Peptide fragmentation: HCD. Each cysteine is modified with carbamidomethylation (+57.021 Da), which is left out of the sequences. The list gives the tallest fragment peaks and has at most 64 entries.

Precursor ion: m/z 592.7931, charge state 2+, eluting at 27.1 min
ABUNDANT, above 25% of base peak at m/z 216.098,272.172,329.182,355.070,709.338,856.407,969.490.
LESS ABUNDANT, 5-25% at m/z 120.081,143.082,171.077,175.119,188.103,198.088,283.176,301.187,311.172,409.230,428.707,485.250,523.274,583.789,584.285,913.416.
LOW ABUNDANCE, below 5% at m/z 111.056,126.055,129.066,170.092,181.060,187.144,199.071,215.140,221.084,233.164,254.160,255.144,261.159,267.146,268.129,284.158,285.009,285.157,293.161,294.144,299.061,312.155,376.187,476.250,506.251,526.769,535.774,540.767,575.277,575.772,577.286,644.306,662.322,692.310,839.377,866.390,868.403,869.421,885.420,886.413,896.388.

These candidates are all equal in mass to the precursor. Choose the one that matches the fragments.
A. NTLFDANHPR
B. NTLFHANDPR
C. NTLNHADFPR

Selected: A, NTLFDANHPR. Series b and y, matched ions: 14 for A, 12 for B and 10 for C.

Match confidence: secure
What each peak is:
175.119,y1
272.172,y2
409.230,y3
523.274,y4
709.338,y6
856.407,y7
428.707,y7++
969.490,y8
485.250,y8++
535.774,y9++
216.098,b2
329.182,b3
476.250,b4
913.416,b8
254.160,y2-H2O
255.144,y2-NH3
506.251,y4-NH3
577.286,y5-NH3
692.310,y6-NH3
839.377,y7-NH3
526.769,y9-H2O++
198.088,b2-H2O
199.071,b2-NH3
311.172,b3-H2O
312.155,b3-NH3
644.306,b6-H2O
896.388,b8-NH3
188.103,a2
301.187,a3
885.420,a8
583.789,p-H2O++
584.285,p-NH3++
187.144,int(TL-CO)
215.140,int(TL)
233.164,int(LF-CO)
261.159,int(LF)
376.187,int(LFD)
120.081,imm(F)